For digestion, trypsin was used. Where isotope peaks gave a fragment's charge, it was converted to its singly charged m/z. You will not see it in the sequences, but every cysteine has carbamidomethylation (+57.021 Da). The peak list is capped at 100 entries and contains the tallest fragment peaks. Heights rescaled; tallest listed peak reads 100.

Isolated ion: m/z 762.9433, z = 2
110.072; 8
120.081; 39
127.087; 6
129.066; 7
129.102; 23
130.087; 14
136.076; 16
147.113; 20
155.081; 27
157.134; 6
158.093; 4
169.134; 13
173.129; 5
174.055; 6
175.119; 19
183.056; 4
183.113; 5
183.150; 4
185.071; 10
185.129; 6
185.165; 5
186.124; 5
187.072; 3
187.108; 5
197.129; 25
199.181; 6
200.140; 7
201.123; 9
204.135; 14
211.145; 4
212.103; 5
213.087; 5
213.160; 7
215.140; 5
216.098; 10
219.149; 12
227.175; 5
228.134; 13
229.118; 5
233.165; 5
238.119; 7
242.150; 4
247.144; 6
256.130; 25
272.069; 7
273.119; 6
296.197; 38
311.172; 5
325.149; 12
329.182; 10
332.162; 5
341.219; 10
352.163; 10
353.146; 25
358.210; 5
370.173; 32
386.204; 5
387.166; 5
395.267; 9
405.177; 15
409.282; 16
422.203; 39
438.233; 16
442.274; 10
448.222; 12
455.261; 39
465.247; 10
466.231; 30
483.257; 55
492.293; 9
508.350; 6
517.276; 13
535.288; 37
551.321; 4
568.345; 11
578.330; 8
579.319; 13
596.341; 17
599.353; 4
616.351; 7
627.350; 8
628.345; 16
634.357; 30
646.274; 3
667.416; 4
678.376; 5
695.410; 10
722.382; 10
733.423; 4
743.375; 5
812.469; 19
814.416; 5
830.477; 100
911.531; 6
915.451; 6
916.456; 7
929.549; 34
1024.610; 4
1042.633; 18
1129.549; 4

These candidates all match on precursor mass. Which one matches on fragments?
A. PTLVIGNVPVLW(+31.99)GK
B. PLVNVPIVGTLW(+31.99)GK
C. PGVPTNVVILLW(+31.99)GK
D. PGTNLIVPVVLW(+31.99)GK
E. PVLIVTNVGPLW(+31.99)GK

D - PGTNLIVPVVLW(+31.99)GK.

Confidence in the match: good, 90%
Fragment assignments: 127.087 a2; 129.102 y1-18; 130.087 y1-17; 147.113 y1; 155.081 b2; 169.134 int(VP-28); 185.165 int(IV-28); 186.124 y2-18; 187.108 y2-17; 197.129 int(VP); 199.181 int(LI-28); 204.135 y2; 213.160 int(IV); 216.098 int(TN); 227.175 int(LI); 228.134 a3; 238.119 b3-18; 256.130 b3; 273.119 int(GTN); 296.197 int(VPV); 311.172 int(TNL-18); 329.182 int(TNL); 332.162 int(LW(+31.99)); 341.219 int(NLI); 352.163 b4-18; 353.146 b4-17; 370.173 b4; 386.204 int(GTNL); 395.267 int(VPVV); 405.177 y3-17; 409.282 int(IVPV); 422.203 y3; 455.261 a5; 465.247 b5-18; 466.231 b5-17; 483.257 b5; 517.276 y4-18; 535.288 y4; 568.345 a6; 578.330 b6-18; 579.319 b6-17; 596.341 b6; 627.350 int(PVVLW(+31.99)); 634.357 y5; 667.416 a7; 678.376 b7-17; 695.410 b7; 733.423 y6; 830.477 y7; 929.549 y8; 1042.633 y9